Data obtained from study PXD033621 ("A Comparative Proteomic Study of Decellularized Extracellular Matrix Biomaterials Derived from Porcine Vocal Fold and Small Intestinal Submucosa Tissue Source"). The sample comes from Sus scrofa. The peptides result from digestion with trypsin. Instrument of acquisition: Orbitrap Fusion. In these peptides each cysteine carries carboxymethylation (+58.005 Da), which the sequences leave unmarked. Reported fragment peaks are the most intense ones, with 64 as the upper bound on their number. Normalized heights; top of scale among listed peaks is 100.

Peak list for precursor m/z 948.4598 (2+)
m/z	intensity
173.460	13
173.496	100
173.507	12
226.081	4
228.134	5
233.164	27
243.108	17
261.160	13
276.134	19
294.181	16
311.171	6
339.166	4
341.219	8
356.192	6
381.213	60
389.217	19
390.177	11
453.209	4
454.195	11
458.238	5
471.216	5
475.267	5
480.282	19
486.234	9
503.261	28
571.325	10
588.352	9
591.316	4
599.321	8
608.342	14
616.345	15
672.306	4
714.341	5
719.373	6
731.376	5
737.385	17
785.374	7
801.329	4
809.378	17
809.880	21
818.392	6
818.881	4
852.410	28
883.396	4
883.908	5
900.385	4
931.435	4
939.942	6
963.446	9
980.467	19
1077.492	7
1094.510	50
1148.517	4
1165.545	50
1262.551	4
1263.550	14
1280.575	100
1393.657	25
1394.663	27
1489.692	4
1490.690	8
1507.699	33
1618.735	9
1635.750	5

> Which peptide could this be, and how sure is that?
IFQNLDANQDEQVSFK (secure, 99%)

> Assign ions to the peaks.
int. NL (228.134); a2 (233.164); int. QN (243.108); b2 (261.160); int. FQ (276.134); y2 (294.181); int. QNL (356.192); y3 (381.213); b3 (389.217); int. FQN (390.177); int. QNLD (471.216); a4 (475.267); y4 (480.282); b4-NH3 (486.234); b4 (503.261); a5 (588.352); y5-NH3 (591.316); b5-NH3 (599.321); y5 (608.342); b5 (616.345); b6-NH3 (714.341); y6-H2O (719.373); b6 (731.376); y6 (737.385); y14-H2O(2+) (809.378); y14-H2O(2+) M+1 (809.880); y7 (852.410); precursor-NH3(2+) (939.942); y8-NH3 (963.446); y8 (980.467); y9-NH3 (1077.492); y9 (1094.510); y10-NH3 (1148.517); y10 (1165.545); y11-NH3 (1263.550); y11 (1280.575); y12 (1393.657); y12 M+1 (1394.663); y13-H2O (1489.692); y13 (1507.699); y14-NH3 (1618.735); y14 (1635.750)